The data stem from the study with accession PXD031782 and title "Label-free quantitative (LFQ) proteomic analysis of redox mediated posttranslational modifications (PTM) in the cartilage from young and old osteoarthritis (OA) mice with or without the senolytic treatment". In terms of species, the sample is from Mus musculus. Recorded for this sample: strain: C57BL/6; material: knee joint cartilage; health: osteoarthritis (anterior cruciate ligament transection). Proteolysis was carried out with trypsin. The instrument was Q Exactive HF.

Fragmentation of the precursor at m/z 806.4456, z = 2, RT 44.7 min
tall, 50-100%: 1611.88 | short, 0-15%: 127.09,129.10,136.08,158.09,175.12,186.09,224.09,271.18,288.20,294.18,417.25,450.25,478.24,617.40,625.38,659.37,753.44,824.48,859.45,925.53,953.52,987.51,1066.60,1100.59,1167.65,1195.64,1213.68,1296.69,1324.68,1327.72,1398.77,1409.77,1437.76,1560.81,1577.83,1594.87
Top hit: [Carbamidomethyl]-RANLLQAEIEELR
Confidence in the match: good
Calculated monoisotopic mass: 1610.8740 Da | Precursor error: +1.6 ppm | Explained intensity: 86% | Bond coverage: 12 of 12 | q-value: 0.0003 | Precursor neutral mass: 1610.877 Da
Marked peaks: y1-NH3+ 158.09; y1+ 175.12; y2-NH3+ 271.18; y2+ 288.20; y3+ 417.25; b5+ 625.38; y5+ 659.37; b6+ 753.44; b7+ 824.48; y7+ 859.45; a8+ 925.53; b8+ 953.52; y8+ 987.51; b9+ 1066.60; y9+ 1100.59; a10+ 1167.65; b10+ 1195.64; y10+ 1213.68; a11+ 1296.69; b11+ 1324.68; y11+ 1327.72; y12+ 1398.77; a12+ 1409.77; b12+ 1437.76; prec+ 1611.88